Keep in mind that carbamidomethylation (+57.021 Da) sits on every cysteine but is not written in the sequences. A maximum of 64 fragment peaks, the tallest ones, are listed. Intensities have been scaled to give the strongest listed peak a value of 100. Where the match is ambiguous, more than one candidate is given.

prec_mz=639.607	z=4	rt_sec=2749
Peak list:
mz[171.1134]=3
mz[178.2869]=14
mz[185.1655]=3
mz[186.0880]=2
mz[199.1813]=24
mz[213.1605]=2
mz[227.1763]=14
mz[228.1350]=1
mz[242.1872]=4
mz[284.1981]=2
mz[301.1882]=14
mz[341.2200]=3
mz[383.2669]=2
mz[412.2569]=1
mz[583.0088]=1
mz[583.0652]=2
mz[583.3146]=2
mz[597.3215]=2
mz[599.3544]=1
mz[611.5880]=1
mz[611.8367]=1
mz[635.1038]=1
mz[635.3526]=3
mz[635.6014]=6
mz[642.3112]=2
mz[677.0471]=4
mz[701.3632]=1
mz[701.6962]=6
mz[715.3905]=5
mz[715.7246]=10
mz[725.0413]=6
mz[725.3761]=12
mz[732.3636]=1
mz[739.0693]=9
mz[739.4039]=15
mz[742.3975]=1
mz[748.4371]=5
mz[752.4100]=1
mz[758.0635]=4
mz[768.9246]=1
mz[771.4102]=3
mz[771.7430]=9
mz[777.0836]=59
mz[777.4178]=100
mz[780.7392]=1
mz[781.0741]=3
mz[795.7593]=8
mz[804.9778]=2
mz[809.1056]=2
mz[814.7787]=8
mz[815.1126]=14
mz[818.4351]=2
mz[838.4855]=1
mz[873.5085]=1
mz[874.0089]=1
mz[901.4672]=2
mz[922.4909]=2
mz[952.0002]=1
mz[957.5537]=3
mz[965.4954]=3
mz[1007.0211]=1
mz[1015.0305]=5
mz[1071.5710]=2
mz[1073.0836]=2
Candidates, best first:
#1 LLNADDPAHIALRPSATSLAQVPGK [0.99]
Modifications: none
Cleavages seen: 12 of 24
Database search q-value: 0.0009
Protein: D-alanine--D-alanine ligase A (ddlA, P0A6J9)
Protein positions: 58-82
Specificity: one end was not made by the enzyme
Stretches of unproven order: P7-A8, A11-S18, A20-V22, P23-K25
Annotation: y(3) +PGK (301.1882); y(6) +AQV (599.3544); y(15)++ (748.4371); y(16)++ +I (804.9778); y(17)++ +H (873.5085); y(19)++ +PA (957.5537); y(20)+++ +D (677.0471); y(21)+++ +D (715.3905); y(22)+++ +A (739.0693); y(23)+++ +N (777.0836); y(23)++++ (583.0652); y(24)+++ +L (814.7787); b(2) +LL (227.1763); b(3) +N (341.2200); b(4) +A (412.2569); b(6) +DD (642.3112); b(18)++ (922.4909); b(22)+++ (752.4100); a(2) (199.1813); parent-H2O++++ (635.1038); parent-NH3++++ (635.3526); y(23)++++ isotope (583.3146); parent-NH3++++ isotope (635.6014); y(21)+++ isotope (715.7246); y(22)+++ isotope (739.4039); y(23)+++ isotope (777.4178); y(24)+++ isotope (815.1126); y(17)++ isotope (874.0089)

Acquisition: The sample under study is from Escherichia coli. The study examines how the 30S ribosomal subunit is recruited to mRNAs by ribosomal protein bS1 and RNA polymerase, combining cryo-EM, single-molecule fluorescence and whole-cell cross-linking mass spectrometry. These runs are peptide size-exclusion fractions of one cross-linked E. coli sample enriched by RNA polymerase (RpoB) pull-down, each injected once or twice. Conditions of this sample: fraction: peptide SEC fraction 7. The proteins had been digested by trypsin. MS/MS on Orbitrap Fusion Lumos, fragmentation by HCD.